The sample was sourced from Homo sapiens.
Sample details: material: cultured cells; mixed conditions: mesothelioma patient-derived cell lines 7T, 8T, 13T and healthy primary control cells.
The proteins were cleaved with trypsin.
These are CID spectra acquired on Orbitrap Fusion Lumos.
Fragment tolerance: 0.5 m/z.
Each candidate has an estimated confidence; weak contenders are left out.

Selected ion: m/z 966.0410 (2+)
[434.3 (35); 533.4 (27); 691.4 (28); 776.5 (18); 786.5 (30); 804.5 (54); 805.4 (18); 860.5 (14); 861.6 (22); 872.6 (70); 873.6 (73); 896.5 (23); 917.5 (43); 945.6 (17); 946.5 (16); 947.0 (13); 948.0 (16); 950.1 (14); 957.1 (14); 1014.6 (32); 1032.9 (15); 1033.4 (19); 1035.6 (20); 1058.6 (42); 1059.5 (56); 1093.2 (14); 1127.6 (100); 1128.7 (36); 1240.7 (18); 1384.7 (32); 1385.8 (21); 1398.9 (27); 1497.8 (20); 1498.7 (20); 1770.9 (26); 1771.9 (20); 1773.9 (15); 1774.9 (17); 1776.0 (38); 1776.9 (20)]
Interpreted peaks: 434.3 [b1] | 691.4 [b4] | 776.5 [a5] | 786.5 [b5-H2O] | 804.5 [b5] | 805.4 [b5 isotope] | 873.6 [a6] | 917.5 [y8] | 957.1 [parent-H2O++] | 1014.6 [b7] | 1127.6 [y10] | 1128.7 [y10 isotope] | 1240.7 [y11] | 1384.7 [y13] | 1385.8 [y13 isotope] | 1497.8 [y14] | 1498.7 [y14 isotope]
Rank 1: [TMTpro]-ELGSLPLPLSTSEQR - 0.90
Intensity explained: 51%
Organism: Homo sapiens
Order taken from the database: G3-S4, P6-L7, P8-R15